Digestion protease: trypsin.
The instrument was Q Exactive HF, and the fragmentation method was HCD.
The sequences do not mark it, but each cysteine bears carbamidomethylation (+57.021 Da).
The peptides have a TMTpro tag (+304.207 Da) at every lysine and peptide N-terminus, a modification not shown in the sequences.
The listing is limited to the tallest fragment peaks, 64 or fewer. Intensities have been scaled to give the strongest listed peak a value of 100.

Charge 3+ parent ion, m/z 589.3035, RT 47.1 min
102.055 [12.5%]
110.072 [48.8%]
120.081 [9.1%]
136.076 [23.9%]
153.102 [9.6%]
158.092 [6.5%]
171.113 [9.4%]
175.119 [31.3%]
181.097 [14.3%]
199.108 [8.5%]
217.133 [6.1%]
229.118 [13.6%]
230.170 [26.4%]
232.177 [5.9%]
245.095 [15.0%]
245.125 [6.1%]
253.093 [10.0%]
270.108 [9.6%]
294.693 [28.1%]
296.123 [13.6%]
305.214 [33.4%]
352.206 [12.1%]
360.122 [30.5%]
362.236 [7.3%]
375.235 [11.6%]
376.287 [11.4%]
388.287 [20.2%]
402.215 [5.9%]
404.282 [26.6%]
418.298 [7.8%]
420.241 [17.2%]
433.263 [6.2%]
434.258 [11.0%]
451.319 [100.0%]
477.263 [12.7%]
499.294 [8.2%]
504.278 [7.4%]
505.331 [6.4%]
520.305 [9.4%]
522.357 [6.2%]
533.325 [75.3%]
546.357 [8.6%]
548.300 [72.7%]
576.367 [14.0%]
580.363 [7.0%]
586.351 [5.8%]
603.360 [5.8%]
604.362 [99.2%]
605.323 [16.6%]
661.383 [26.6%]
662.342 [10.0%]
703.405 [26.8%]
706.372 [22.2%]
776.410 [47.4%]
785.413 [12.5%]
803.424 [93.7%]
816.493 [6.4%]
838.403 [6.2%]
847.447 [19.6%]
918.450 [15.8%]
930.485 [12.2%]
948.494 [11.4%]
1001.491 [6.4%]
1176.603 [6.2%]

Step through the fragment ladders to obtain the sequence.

The uncharged mass of the precursor at m/z 589.3035 (3+) is 1764.889 Da.

y ladder as read from the C-terminus, with water plus a proton (19.018) as the base:
y1 175.119: +156.101 = R
y3 375.235: +200.116 = a gap (could be L/I + S, or T + V, in either order)
y4 504.278: +129.043 = E
y5 605.323: +101.045 = T
y6 706.372: +101.049 = T
y7 803.424: +97.052 = P
y8 918.450: +115.026 = D
Remaining mass between the last y ion and MH+: 847.45 = a gap (residues unknown)

The b ladder begins at 1.007 (a proton) and is read from the N-terminus:
b1 404.282: +403.275 = V with the terminal +304.21
b2 533.325: +129.043 = E
b3 604.362: +71.037 = A

Across the two ladders, b 604.362 to the complement of y 918.450: 244.09 = a gap (could be M(+15.99) + P, in either order)

Sequence with mass gaps: VEA{244.09}DPTTE{200.116}R.

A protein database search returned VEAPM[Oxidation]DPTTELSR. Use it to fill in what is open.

The gap of 244.09 is PM[Oxidation], calculated 244.088.
The gap of 200.116 is LS, calculated 200.116.
The peptide's calculated mass is 1764.889 Da.

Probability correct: 99%
Assigned peaks:
102.06,immonium E
158.09,y(1)-NH3
175.12,y(1)
245.13,y(2)-NH3
305.21,intact tag
360.12,internal PM[Oxidation]D
375.24,y(3)
376.29,a(1)
402.22,y(7)^2+
404.28,b(1)
504.28,y(4)
505.33,a(2)
533.33,b(2)
576.37,a(3)
586.35,b(3)-H2O
604.36,b(3)
605.32,y(5)
706.37,y(6)
785.41,y(7)-H2O
803.42,y(7)
918.45,y(8)
1001.49,y(9)-CH4SO
Further peaks fit a co-eluting peptide: DGAIDATIDHK/3 at m/z 588.66, with y(1) 451.32, b(2) 477.26, b(3) 548.30, b(4) 661.38, y(3) 703.41, b(5) 776.41, y(4) 816.49, b(6) 847.45, b(7) 948.49, b(9) 1176.60